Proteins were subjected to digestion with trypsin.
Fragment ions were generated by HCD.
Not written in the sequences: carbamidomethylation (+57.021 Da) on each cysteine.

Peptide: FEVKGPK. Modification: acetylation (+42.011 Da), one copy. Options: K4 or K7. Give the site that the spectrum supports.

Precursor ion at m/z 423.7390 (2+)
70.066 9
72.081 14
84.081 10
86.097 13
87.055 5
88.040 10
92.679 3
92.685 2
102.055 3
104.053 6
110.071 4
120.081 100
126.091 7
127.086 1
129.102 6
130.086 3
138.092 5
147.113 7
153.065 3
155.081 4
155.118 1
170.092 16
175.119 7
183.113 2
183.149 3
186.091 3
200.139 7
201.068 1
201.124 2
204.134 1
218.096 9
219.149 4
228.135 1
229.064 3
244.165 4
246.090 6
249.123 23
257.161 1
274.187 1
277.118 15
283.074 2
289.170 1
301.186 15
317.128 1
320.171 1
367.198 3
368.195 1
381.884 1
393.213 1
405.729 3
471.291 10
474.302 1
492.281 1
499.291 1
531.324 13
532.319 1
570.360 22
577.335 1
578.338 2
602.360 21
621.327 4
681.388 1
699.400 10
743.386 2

FEVK[Acetyl]GPK, with K4 as the site. With the modification on K4 there is a fit to y1 at 147.113, y2 at 244.165 and y3 at 301.186; with it on K7 there is not.

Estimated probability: 90%
Ion assignments:
ion	m/z
imm. P	70.066
imm. V	72.081
imm. K-NH3	84.081
imm. E	102.055
imm. F	120.081
imm. K(ac)-NH3	126.091
internal GP-CO	127.086
y1-H2O	129.102
y1-NH3	130.086
y1	147.113
internal GP	155.081
internal K[Acetyl]G-CO	200.139
internal K[Acetyl]G	228.135
y2	244.165
a2	249.123
b2	277.118
y3	301.186
y4	471.291
y5	570.360
y6-H2O	681.388
y6	699.400